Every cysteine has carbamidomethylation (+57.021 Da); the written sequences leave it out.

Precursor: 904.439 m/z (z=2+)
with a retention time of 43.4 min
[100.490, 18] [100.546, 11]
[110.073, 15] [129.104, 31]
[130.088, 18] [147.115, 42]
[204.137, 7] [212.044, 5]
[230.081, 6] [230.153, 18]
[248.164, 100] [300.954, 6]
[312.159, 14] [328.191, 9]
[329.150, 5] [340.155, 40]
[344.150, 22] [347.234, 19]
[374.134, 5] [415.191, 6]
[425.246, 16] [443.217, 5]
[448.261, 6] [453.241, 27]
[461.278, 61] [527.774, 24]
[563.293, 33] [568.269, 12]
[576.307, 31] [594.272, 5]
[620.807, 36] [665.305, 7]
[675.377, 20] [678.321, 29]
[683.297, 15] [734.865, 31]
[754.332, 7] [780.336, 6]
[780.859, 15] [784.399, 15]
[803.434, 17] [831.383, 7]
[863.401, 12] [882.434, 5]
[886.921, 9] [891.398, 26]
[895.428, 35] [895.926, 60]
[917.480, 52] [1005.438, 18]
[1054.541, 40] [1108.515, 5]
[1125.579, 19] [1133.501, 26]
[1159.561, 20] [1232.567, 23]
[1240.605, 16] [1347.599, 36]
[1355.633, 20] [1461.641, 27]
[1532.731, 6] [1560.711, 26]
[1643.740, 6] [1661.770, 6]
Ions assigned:
y1	147.115
y2	248.164
y3	347.234
y4	461.278
y5	576.307
y6	675.377
y7	803.434
y8	917.480
y9	1054.541
y9²⁺	527.774
y10	1125.579
y10²⁺	563.293
y11	1240.605
y11²⁺	620.807
y12	1355.633
y12²⁺	678.321
y13²⁺	734.865
y14²⁺	784.399
b3	340.155
b4	453.241
b5	568.269
b6	683.297
b7	754.332
b8	891.398
b9	1005.438
b10	1133.501
b11	1232.567
b12	1347.599
b13	1461.641
b14	1560.711
b14²⁺	780.859
b15	1661.770
b15²⁺	831.383
y1-H2O	129.104
y1-NH3	130.088
y2-H2O	230.153
b15-H2O	1643.740
a3	312.159
a4	425.246
a8	863.401
p-H2O²⁺	895.428
p-NH3²⁺	895.926
int. DN	230.081
int. VLD	328.191
int. VDN	329.150
int. LDD	344.150
int. LDDA	415.191
int. VLDD	443.217
imm(H)	110.073
Assignment: (-17.03)-QEVLDDAHNQVDNVTK
P(correct): 0.99
PTMs: cyclisation to pyroglutamate on the N-terminus
Molecular formula: C75H118N22O30
Theoretical neutral mass: 1806.8384 Da
Share of listed intensity explained: 91%
Cleavages seen: 14 of 15
Source protein: DNA-directed RNA polymerase subunit beta' (rpoC, A0AAW9JXY1)
Position in protein: 677-692
Taxon: Carnobacterium maltaromaticum
Stretches of unproven order: Q1-E2

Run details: Sample details: material: bacterial cells; medium: meat simulation medium; time: exponential growth phase. The enzyme used for digestion was trypsin. Which instrument and fragmentation? Q Exactive HF-X and HCD.